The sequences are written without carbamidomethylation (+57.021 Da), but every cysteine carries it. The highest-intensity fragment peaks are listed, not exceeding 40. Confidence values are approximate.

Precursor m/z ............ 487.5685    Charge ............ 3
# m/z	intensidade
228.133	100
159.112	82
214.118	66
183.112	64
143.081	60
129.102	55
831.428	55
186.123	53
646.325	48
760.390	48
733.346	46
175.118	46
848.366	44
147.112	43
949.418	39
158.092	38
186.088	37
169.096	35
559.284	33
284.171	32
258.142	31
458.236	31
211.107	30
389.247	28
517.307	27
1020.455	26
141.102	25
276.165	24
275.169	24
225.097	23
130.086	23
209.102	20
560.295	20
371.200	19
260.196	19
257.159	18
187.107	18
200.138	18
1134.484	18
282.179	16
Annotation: 228.133 b2+ | 129.102 y1-H2O+ | 646.325 y6+ | 733.346 y7+ | 848.366 y8+ | 147.112 y1+ | 949.418 y9+ | 559.284 y5+ | 284.171 y2+ | 458.236 y4+ | 211.107 b2-NH3+ | 1020.455 y10+ | 130.086 y1-NH3+ | 371.200 y3+ | 200.138 a2+ | 1134.484 y11+
Rank 1: LNVNATDSSTSSHK
Match probability: 0.99
Mods: none; Formula: C58H97N19O25; Monoisotopic mass: 1459.6903 Da; Matched intensity: 41%; Bond coverage: 12 of 13; Source protein: General transcription factor IIH subunit 1 (Gtf2h1, Q9DBA9); Residues: 147-160; Species: Mus musculus; Precursor neutral mass: 1459.684 Da

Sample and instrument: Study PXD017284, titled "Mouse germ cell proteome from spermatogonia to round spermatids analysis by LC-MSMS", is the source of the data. The specimen is from Mus musculus. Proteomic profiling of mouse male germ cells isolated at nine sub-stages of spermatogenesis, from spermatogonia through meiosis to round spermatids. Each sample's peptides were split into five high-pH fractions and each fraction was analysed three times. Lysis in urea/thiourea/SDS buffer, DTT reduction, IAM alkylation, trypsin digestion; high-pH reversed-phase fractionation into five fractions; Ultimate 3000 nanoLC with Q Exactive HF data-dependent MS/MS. Proteins were proteolysed with trypsin. Instrument used: Q Exactive HF. Fragmentation used: HCD.